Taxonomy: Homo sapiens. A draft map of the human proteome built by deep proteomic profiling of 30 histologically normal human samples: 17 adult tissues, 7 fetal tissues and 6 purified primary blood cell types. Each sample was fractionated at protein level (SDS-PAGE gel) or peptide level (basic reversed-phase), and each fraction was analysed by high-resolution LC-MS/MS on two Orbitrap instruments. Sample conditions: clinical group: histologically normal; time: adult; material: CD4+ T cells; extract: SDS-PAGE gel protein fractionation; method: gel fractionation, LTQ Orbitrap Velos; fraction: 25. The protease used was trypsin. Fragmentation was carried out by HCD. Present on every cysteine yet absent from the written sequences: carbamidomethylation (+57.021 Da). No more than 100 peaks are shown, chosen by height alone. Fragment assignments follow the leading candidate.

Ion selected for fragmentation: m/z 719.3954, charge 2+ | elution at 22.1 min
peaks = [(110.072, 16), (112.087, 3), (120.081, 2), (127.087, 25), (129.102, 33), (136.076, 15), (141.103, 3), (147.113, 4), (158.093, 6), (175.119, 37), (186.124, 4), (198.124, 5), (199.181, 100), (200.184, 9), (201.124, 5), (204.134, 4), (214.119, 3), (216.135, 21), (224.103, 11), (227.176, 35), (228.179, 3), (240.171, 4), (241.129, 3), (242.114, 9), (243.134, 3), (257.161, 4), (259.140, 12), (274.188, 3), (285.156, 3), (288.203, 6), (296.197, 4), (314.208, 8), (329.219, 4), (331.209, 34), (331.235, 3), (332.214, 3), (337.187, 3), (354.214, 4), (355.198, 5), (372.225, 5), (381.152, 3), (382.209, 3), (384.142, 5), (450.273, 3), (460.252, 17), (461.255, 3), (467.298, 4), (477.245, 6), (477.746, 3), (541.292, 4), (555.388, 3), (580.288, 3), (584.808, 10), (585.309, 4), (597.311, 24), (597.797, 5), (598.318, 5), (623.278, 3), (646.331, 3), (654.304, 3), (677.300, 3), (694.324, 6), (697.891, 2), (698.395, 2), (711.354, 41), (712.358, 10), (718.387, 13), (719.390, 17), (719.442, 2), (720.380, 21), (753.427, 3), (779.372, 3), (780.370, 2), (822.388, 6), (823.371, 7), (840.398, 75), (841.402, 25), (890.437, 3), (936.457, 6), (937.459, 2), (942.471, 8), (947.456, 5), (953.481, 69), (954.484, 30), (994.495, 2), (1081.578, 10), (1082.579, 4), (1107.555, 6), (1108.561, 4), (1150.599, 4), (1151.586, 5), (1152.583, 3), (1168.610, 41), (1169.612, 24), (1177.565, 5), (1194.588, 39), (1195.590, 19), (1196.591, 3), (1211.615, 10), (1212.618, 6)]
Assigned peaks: 110.072 H immonium, 112.087 R-NH3 immonium, 129.102 a1, 158.093 y1-NH3, 175.119 y1, 198.124 internal SK-H2O, 201.124 internal IS, 216.135 internal SK, 243.134 internal IE, 257.161 y2-NH3, 274.188 y2, 329.219 a3, 331.209 y3, 332.214 y3 M+1, 381.152 internal ENH, 460.252 y4, 461.255 y4 M+1, 467.298 b4-H2O, 477.245 y8++, 477.746 y8++ M+1, 541.292 y9++, 580.288 y5-NH3, 584.808 y10++, 585.309 y10++ M+1, 597.311 y5, 598.318 y5 M+1, 694.324 y6-NH3, 711.354 y6, 712.358 y6 M+1, 822.388 y7-H2O, 823.371 y7-NH3, 840.398 y7, 841.402 y7 M+1, 936.457 y8-NH3, 937.459 y8-NH3 M+1, 953.481 y8, 954.484 y8 M+1, 1081.578 y9, 1082.579 y9 M+1, 1150.599 y10-H2O, 1151.586 y10-NH3, 1152.583 y10-NH3 M+1, 1168.610 y10, 1169.612 y10 M+1
Candidate peptides:
- [Carbamyl]-IISKIENHEGVR (99%)
PTMs: carbamylation on the N-terminus | Precursor mass error: +1.9 ppm | Share of listed intensity explained: 56%